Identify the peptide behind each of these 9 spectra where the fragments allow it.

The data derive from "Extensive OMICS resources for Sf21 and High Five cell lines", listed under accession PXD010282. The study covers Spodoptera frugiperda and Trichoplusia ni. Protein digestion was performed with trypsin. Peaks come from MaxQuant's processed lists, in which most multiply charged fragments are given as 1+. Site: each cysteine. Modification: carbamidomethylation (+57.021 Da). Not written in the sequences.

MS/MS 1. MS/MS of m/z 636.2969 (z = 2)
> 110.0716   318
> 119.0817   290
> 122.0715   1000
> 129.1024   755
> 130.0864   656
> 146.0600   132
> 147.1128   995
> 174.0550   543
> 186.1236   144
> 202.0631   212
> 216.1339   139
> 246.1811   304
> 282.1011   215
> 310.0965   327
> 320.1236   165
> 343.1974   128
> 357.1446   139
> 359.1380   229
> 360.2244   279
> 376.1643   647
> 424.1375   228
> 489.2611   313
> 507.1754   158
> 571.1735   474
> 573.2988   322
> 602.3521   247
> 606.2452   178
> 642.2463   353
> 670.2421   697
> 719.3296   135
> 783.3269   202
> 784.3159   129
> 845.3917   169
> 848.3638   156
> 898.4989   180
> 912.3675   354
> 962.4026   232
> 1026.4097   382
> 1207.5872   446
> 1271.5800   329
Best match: [Formyl]-HCNMVLENVK
Confidence in the match: fairly confident, 90%
Calculated mass: 1270.5798 Da
Protein's organism: Spodoptera frugiperda
Peak identities: 110.0716 is imm(H) | 129.1024 is y1-H2O | 130.0864 is y1-NH3 | 147.1128 is y1 | 246.1811 is y2 | 343.1974 is y3-NH3 | 360.2244 is y3 | 489.2611 is y4 | 571.1735 is b4 | 602.3521 is y5 | 642.2463 is a5 | 670.2421 is b5 | 783.3269 is b6 | 912.3675 is b7 | 1026.4097 is b8 | 1271.5800 is precursor

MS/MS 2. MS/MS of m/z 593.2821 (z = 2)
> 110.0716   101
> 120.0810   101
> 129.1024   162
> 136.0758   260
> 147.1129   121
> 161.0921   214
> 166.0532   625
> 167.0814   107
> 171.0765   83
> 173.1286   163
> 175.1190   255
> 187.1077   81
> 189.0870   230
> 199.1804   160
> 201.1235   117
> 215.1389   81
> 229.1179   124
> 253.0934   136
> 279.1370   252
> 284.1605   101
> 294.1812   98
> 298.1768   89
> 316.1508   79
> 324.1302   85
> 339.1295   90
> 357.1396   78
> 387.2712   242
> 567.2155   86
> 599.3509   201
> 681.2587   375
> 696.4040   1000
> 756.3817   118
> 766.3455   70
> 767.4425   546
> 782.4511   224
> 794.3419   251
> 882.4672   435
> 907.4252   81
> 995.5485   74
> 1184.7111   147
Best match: DHADQNILIM[Oxidation]
Confidence in the match: confident, 99%
Calculated mass: 1184.5496 Da
Peak identities: 110.0716 is imm(H) | 166.0532 is y1 | 215.1389 is y2-CH4SO | 253.0934 is b2 | 279.1370 is y2 | 324.1302 is b3 | 567.2155 is b5 | 681.2587 is b6 | 766.3455 is a7 | 794.3419 is b7 | 907.4252 is b8

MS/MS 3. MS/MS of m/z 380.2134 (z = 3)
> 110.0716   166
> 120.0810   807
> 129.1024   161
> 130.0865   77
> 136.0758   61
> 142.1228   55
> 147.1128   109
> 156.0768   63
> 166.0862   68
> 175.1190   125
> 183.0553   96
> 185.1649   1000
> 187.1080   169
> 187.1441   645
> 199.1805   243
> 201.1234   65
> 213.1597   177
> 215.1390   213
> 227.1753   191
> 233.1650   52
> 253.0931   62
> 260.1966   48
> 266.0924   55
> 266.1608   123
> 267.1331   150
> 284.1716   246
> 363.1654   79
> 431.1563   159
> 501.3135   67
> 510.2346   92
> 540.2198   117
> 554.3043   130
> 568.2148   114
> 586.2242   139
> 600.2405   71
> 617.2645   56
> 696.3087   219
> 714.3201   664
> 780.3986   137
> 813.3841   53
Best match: VILVPW[Dioxidation]DHK
Confidence in the match: fairly confident, 90%
Calculated mass: 1137.6182 Da
Peak identities: 110.0716 is imm(H) | 129.1024 is y1-H2O | 130.0865 is y1-NH3 | 147.1128 is y1 | 185.1649 is a2 | 213.1597 is b2 | 266.1608 is y2-H2O | 284.1716 is y2 | 431.1563 is PW[Dioxidation]D internal | 568.2148 is PW[Dioxidation]DH internal | 600.2405 is y4-NH3 | 617.2645 is y4 | 696.3087 is y5-H2O | 714.3201 is y5 | 813.3841 is y6

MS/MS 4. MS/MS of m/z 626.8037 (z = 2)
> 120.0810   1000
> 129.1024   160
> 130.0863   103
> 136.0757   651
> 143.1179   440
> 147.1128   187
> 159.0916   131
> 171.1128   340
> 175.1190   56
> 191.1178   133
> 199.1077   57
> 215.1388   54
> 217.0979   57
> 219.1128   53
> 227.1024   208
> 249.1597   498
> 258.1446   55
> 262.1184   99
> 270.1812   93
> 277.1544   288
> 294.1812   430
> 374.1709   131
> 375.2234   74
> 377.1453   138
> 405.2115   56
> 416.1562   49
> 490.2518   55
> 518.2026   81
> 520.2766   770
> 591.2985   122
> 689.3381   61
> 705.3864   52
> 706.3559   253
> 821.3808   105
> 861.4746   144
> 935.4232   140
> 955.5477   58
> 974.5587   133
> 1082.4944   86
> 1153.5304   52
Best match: VAFNDWPEFK
Confidence in the match: confident, 99%
Calculated mass: 1251.5924 Da
Peak identities: 120.0810 is imm(F) | 129.1024 is y1-H2O | 130.0863 is y1-NH3 | 143.1179 is a2 | 147.1128 is y1 | 159.0916 is imm(W) | 171.1128 is b2 | 191.1178 is AF-CO internal | 199.1077 is PE-CO internal | 219.1128 is AF internal | 227.1024 is PE internal | 262.1184 is FN internal | 277.1544 is y2-NH3 | 294.1812 is y2 | 374.1709 is PEF internal | 377.1453 is FND internal | 405.2115 is y3-H2O | 416.1562 is NDW internal | 520.2766 is y4 | 706.3559 is y5 | 821.3808 is y6 | 935.4232 is y7 | 1082.4944 is y8 | 1153.5304 is y9

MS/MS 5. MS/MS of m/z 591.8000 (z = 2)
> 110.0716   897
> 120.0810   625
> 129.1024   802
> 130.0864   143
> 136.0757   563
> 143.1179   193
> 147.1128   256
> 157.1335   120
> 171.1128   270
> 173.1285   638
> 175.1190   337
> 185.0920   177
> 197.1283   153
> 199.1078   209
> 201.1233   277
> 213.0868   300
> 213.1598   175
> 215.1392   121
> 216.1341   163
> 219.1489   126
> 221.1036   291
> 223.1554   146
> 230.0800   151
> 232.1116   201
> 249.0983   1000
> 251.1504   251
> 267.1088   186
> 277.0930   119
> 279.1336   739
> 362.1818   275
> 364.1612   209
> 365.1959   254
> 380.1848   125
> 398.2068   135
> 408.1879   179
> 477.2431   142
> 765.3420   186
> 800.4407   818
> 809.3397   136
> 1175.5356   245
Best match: VAFVTEQMEK isolated at M+1
Confidence in the match: tentative, 60%
Peak identities: 120.0810 is imm(F) | 129.1024 is y1-H2O | 130.0864 is y1-NH3 | 143.1179 is a2 | 147.1128 is y1 | 171.1128 is b2 | 765.3420 is y6

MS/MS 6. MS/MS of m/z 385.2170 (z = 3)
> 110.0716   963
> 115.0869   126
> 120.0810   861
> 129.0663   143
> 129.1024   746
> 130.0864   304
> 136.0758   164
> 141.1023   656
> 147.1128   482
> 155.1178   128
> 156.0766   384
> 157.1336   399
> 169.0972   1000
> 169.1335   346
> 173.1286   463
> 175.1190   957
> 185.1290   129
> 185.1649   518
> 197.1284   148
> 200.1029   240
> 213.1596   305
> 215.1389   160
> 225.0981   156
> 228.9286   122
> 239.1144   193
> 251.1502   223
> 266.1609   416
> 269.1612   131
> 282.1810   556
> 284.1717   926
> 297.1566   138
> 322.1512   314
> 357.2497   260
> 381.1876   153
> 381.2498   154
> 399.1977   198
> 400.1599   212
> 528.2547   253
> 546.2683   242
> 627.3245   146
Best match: AGVPALVFN[Deamidated]HK
Confidence in the match: confident, 99%
Calculated mass: 1152.6291 Da
Peak identities: 110.0716 is imm(H) | 120.0810 is imm(F) | 129.0663 is b2 | 129.1024 is y1-H2O | 130.0864 is y1-NH3 | 147.1128 is y1 | 200.1029 is y3 2+ | 266.1609 is y2-H2O | 282.1810 is PAL internal | 284.1717 is y2 | 381.1876 is y3-H2O | 381.2498 is VPAL internal | 399.1977 is y3 | 400.1599 is FN[Deamidated]H internal | 528.2547 is y4-H2O | 546.2683 is y4

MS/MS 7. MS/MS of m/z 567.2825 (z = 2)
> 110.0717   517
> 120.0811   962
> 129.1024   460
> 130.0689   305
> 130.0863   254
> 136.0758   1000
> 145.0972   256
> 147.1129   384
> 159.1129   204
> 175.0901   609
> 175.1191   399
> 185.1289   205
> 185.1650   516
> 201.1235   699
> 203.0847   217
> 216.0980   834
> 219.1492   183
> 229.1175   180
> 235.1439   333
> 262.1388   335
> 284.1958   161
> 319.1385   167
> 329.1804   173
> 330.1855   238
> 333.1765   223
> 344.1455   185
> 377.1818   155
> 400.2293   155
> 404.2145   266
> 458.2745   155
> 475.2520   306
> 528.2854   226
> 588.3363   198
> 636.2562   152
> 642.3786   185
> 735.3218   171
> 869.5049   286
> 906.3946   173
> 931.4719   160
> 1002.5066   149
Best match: MADDLLAAADK
Confidence in the match: fairly confident, 90%
Calculated mass: 1132.5434 Da
Peak identities: 129.1024 is y1-H2O | 130.0863 is y1-NH3 | 147.1129 is y1 | 175.0901 is a2 | 203.0847 is b2 | 262.1388 is y2 | 333.1765 is y3 | 344.1455 is DDL internal | 404.2145 is y4 | 475.2520 is y5 | 588.3363 is y6 | 931.4719 is y9 | 1002.5066 is y10

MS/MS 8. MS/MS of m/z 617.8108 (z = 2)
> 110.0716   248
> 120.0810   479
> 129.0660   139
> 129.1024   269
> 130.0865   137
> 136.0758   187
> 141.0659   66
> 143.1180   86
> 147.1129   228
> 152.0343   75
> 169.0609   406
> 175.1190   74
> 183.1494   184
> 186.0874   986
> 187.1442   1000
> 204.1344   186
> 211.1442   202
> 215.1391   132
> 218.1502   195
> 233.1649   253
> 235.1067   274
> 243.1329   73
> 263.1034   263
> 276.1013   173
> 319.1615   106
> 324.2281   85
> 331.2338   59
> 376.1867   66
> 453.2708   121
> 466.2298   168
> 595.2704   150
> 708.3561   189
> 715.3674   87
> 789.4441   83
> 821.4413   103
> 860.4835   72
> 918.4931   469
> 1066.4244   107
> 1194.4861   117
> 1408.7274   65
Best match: GQMPLLEFDGK
Confidence in the match: confident, 99%
Calculated mass: 1233.6064 Da
Peak identities: 120.0810 is imm(F) | 129.1024 is y1-H2O | 130.0865 is y1-NH3 | 147.1129 is y1 | 169.0609 is b2-NH3 | 183.1494 is PL-CO internal | 186.0874 is b2 | 204.1344 is y2 | 211.1442 is PL internal | 215.1391 is LE-CO internal | 235.1067 is FD-CO internal | 243.1329 is LE internal | 263.1034 is FD internal | 319.1615 is y3 | 324.2281 is PLL internal | 453.2708 is PLLE internal | 466.2298 is y4 | 595.2704 is y5 | 708.3561 is y6 | 715.3674 is PLLEFD internal | 821.4413 is y7 | 918.4931 is y8

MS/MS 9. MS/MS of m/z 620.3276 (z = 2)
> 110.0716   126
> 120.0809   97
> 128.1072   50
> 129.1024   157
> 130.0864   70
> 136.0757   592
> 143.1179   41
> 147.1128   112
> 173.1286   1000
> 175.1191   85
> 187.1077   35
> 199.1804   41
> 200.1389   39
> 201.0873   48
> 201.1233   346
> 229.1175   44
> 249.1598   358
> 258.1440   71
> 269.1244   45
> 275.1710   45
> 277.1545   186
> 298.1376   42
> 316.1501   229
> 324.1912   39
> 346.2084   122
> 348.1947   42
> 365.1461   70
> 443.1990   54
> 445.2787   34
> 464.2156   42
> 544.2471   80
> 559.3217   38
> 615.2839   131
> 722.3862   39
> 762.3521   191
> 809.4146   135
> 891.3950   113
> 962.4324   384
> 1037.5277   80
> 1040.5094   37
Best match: SIDISYNVAQK isolated at M+2
Confidence in the match: confident, 99%
Calculated mass: 1236.6350 Da
Peak identities: 129.1024 is y1-H2O | 130.0864 is y1-NH3 | 136.0757 is imm(Y) | 147.1128 is y1 | 173.1286 is a2 | 201.1233 is b2 | 229.1175 is ID internal | 258.1440 is y2-NH3 | 275.1710 is y2 | 298.1376 is b3-H2O | 316.1501 is b3 | 346.2084 is y3 | 365.1461 is SYN internal | 445.2787 is y4 | 464.2156 is SYNV internal | 559.3217 is y5 | 722.3862 is y6 | 809.4146 is y7 | 1037.5277 is y9